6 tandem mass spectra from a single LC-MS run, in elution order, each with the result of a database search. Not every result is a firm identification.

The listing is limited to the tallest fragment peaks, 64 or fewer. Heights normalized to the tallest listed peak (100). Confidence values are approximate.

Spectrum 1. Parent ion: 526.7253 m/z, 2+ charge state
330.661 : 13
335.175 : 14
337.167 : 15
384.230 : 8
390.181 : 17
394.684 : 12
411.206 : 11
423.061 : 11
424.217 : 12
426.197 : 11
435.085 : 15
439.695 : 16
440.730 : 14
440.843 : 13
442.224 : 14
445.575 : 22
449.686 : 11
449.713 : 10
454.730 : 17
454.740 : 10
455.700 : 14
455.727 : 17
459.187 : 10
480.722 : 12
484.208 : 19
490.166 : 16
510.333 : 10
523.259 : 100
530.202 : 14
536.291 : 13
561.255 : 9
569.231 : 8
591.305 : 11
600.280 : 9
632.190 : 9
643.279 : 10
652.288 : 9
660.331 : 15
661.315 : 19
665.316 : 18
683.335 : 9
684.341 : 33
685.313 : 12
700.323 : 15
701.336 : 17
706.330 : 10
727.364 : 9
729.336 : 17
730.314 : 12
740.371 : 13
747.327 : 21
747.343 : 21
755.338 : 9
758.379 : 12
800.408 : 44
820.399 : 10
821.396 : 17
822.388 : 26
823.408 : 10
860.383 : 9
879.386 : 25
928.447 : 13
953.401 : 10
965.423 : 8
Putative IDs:
#1 SSMSHFSNR [0.98]
PTMs: none
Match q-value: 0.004
Fragment assignments: y4 (523.259), y5 (660.331), y5²⁺ (330.661), y6 (747.343), y7²⁺ (439.695), y8 (965.423), b5 (530.202), y5-NH3 (643.279), y6-H2O (729.336), y6-NH3 (730.314), y7-H2O (860.383)

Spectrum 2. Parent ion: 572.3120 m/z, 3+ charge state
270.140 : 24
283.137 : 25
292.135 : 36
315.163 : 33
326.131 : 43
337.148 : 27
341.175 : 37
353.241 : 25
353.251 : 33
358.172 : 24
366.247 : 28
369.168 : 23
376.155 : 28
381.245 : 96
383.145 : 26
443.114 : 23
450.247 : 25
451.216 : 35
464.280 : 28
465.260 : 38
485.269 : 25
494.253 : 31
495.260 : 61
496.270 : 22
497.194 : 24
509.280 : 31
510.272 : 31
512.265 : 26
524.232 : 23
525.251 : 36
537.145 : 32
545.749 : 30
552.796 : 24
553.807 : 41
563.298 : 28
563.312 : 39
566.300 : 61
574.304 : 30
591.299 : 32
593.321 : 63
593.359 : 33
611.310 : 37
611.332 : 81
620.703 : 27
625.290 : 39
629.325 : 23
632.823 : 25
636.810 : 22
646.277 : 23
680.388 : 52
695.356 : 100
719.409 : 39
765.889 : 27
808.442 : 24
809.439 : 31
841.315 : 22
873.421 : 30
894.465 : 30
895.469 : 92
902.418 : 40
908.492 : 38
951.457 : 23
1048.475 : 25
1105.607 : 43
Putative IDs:
#1 VLSVET[-18.0106]PLSIQAHPNK [0.20]
#2 VLSVE[-18.0106]TPLSIQAHPNK [0.10]
#3 VLS[-18.0106]VETPLSIQAHPNK [0.05]
Fragment assignments (first sequence): y4 (495.260), y5 (566.300), y8 (894.465), y10²⁺ (552.796), y15²⁺ (808.442), b6 (611.332), b9 (908.492), y3-NH3 (341.175), b4-H2O (381.245), b6-H2O (593.321)

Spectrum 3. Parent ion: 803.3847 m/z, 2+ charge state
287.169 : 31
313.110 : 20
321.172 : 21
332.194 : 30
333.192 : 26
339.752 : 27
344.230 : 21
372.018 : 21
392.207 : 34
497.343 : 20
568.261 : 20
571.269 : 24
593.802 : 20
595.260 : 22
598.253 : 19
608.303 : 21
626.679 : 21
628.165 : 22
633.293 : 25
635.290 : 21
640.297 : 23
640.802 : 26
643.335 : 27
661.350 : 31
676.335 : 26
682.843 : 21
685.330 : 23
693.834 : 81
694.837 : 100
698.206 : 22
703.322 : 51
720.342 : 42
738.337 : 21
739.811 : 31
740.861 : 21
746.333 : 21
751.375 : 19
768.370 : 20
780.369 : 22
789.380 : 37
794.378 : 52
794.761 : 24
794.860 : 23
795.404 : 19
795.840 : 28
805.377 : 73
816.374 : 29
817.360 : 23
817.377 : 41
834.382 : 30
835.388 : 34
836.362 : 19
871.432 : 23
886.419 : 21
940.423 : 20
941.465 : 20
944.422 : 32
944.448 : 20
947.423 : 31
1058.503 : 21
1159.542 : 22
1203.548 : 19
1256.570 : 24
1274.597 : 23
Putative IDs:
#1 AFLDTLQ[-17.0265]NQAEASSK [0.55]
#2 AFLDTLQN[-17.0265]QAEASSK [0.15]
Fragment assignments (first sequence): y3 (321.172), y4 (392.207), y7 (720.342), y8 (834.382), y10 (1058.503), y11 (1159.542), b3 (332.194), b6 (661.350), b8 (886.419), y7-NH3 (703.322), y8-H2O (816.374), y8-NH3 (817.360), y11-H2O²⁺ (571.269), y12-H2O (1256.570), y13-H2O²⁺ (685.330), b6-H2O (643.335), parent-H2O²⁺ (794.378), parent-NH3²⁺ (794.860)

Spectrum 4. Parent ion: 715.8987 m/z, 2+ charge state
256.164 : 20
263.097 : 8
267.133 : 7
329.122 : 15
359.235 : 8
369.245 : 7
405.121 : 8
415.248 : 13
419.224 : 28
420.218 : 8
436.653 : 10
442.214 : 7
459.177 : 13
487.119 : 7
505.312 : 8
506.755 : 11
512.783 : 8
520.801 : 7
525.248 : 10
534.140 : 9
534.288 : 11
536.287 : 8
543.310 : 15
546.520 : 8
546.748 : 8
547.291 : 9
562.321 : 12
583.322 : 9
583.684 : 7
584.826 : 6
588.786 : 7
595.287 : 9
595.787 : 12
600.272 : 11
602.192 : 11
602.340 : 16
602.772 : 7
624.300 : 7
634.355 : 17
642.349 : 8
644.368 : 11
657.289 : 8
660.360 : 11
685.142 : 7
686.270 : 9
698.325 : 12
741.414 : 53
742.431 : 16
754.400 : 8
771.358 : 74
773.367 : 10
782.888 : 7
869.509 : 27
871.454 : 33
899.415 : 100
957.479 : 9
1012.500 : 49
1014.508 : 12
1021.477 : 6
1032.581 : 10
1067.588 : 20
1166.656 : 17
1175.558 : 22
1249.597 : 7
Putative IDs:
#1 LDLGYKPGVEAIR [0.85]
PTMs: none
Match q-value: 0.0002
Fragment assignments: y3 (359.235), y6 (644.368), y7 (741.414), y8 (869.509), y9 (1032.581), y10-H2O²⁺ (536.287)

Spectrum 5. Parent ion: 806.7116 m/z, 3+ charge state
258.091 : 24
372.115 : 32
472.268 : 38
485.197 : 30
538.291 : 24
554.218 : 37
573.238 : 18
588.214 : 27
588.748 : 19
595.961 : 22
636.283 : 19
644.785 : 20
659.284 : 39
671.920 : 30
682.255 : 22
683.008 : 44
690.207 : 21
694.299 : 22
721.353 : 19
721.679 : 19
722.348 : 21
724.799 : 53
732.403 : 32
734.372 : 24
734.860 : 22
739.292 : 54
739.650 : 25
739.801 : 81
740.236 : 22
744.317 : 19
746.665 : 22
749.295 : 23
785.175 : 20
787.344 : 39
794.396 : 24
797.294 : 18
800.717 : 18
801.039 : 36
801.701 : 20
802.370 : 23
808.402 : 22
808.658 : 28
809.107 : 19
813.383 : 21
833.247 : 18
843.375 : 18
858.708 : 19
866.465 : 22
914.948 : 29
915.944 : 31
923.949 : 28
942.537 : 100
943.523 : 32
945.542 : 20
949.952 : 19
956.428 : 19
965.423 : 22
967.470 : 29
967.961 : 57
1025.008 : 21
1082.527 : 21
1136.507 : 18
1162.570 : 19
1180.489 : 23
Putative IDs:
#1 C[+39.9949]LDLSQNHLDHC[+57.0215]PLQIC[+57.0215]ALK [0.40]
Fragment assignments: y6 (732.403), y8 (942.537), y12²⁺ (734.372), y15²⁺ (923.949), y16²⁺ (967.470), y17³⁺ (683.008), y18³⁺ (721.353), b3 (372.115), b4 (485.197), b19²⁺ (1136.507), y13-NH3²⁺ (794.396), y15-H2O²⁺ (914.948), b5-H2O (554.218), b7-NH3 (797.294), parent-H2O³⁺ (800.717), parent-NH3³⁺ (801.039)

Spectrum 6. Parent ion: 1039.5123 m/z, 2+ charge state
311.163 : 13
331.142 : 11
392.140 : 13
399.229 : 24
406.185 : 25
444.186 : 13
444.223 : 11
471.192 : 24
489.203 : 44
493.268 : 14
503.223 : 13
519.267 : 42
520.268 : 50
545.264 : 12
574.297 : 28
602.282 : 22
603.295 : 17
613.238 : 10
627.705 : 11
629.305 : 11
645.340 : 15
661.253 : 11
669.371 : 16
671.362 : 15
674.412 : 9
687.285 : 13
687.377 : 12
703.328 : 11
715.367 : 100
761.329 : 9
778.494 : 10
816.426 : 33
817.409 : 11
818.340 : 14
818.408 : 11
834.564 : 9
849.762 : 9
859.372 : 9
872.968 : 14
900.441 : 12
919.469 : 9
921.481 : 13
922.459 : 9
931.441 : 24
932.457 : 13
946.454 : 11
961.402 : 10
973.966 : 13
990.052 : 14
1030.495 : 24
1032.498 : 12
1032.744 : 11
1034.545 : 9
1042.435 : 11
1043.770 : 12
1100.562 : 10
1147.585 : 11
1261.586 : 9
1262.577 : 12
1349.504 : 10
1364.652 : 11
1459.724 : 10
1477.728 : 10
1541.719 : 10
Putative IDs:
#1 VAC[+57.0215]SALITDDLTDAIIC[+57.0215]AR [0.55]
Fragment assignments: y3 (406.185), y4 (519.267), y7 (818.408), y8 (919.469), y10 (1147.585), y10²⁺ (574.297), b3 (331.142), b7 (715.367), b8 (816.426), b9 (931.441), y13-NH3 (1459.724), parent-H2O²⁺ (1030.495)

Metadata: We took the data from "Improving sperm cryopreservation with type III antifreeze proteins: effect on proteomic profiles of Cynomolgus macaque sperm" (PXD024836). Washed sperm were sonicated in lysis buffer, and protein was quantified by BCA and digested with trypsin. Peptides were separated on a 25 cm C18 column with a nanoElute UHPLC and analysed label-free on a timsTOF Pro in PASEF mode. Conditions of this sample: organism: Macaca fascicularis; material: sperm. The proteins were cleaved with trypsin. The experiment used timsTOF Pro as its mass spectrometer.